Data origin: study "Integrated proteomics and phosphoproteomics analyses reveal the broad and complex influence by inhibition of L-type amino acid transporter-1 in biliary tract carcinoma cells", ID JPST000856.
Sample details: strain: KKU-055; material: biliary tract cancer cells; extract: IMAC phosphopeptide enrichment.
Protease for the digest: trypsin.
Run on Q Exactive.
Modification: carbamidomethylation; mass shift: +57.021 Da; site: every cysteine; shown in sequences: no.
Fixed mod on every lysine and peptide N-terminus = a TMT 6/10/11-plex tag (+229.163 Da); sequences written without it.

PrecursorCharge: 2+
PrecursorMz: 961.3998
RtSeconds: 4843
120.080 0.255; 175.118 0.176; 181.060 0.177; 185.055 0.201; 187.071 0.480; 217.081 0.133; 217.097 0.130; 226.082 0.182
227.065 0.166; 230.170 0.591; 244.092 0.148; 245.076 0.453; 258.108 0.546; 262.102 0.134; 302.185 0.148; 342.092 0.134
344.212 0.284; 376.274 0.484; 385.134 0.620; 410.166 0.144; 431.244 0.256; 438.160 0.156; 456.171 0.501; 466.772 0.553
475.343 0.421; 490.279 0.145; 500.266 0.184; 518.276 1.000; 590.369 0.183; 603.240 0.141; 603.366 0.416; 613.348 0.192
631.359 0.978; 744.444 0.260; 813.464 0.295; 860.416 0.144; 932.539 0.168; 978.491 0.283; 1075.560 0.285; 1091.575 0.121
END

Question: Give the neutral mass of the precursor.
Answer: 1920.785 Da; that is (m/z − 1.00728) times 2.

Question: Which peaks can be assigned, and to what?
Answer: y2 at 262.102 | b1 at 344.212 | b2 at 431.244 | b3 at 518.276 | b4 at 631.359 | b5 at 744.444 | y2-H2O at 244.092 | y2-NH3 at 245.076 | b3-H2O at 500.266 | b4-H2O at 613.348 | b6-H3PO4 at 813.464 | b8-H3PO4 at 1075.560 | a3 at 490.279 | a4 at 603.366 | F immonium at 120.080 | cleaved tag at 230.170

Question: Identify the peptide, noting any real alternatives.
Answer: NSSLLS[Phospho]FDNEDENE, probability 99%

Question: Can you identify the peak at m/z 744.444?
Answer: Identity of m/z 744.444: b5 - the first 5 residues (NSSLL), charge 1+.

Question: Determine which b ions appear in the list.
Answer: b1, b2, b3, b4 and b5.

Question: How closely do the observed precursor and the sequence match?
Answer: By calculation the m/z is 961.3987, which means an error of +1.1 ppm.